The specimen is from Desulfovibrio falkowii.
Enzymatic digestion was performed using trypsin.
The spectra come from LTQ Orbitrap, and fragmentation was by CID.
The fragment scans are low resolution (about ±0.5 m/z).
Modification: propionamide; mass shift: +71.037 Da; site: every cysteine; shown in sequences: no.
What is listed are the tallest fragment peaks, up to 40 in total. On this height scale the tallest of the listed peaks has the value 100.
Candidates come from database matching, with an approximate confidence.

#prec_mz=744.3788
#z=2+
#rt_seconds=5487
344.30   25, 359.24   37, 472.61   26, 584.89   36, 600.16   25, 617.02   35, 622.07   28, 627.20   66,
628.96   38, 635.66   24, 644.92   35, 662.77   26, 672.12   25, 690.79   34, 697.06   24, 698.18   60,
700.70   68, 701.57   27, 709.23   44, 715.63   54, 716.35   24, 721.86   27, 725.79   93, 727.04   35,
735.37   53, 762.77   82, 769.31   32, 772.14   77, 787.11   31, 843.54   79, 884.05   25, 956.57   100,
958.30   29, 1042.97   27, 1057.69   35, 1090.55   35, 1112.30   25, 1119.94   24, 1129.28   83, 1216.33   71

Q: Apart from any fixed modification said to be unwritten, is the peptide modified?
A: The answer is no.

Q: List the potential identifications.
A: APDFTLAANDLSPR
How sure: 99%

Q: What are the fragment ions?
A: 627.20 b6-H2O; 644.92 b6; 716.35 b7; 735.37 precursor-H2O++; 772.14 y7; 787.11 b8; 884.05 b9-NH3; 956.57 y9; 1112.30 b11-NH3; 1129.28 b11; 1216.33 b12

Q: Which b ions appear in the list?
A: b6, b7, b8, b11 and b12.

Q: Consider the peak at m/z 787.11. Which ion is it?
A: Peak at m/z 787.11, assigned b8: the first 8 residues (APDFTLAA), charge 1+.

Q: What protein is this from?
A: Thiol peroxidase (tpx, A0ABQ0E8R4), residues 24 to 37.

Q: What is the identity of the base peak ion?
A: The signal at m/z 956.57 is annotated y9: the last 9 residues (LAANDLSPR), charge 1+.